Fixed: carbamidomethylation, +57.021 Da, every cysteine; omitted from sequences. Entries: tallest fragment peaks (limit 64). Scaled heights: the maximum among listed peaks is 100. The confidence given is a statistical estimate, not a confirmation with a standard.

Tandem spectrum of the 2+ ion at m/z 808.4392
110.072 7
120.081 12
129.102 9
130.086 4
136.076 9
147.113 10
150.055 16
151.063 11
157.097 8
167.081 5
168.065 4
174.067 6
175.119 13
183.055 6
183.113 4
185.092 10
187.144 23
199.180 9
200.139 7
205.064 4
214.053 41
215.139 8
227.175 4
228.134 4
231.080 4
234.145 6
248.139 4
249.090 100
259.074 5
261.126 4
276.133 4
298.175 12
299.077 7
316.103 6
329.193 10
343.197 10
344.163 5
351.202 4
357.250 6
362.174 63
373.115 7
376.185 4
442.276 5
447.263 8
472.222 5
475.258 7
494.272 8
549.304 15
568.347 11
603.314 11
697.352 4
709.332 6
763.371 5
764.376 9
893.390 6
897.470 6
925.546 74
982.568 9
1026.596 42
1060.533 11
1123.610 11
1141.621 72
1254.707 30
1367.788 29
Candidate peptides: {"TM[+15.9949]LIDTPSSLVLGPR": "99%"}
Precursor neutral mass: 1614.864 Da | Residues the ladder does not order: T1-M2, P7-V11, G13-P14
Fragment matches: 175.119 -> y(1), 185.092 -> b(2)-CH4SO, 199.180 -> internal LI-CO, 227.175 -> internal LI, 231.080 -> b(2)-H2O, 249.090 -> b(2), 261.126 -> internal M[+15.9949]L, 298.175 -> b(3)-CH4SO, 329.193 -> y(3), 344.163 -> b(3)-H2O, 362.174 -> b(3), 442.276 -> y(4), 447.263 -> a(4), 475.258 -> b(4), 925.546 -> y(9), 1026.596 -> y(10), 1123.610 -> y(11)-H2O, 1141.621 -> y(11), 1254.707 -> y(12), 1367.788 -> y(13)

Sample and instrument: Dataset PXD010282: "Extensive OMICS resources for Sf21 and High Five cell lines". Species in the dataset: Spodoptera frugiperda and Trichoplusia ni. The sample: strain: Sf21; material: cells; extract: tryptic peptides, high pH reversed-phase prefractionated; method: MaxQuant Andromeda peak list, HCD FTMS. Protease: trypsin. Peaks come from MaxQuant's processed lists, in which most multiply charged fragments are given as 1+.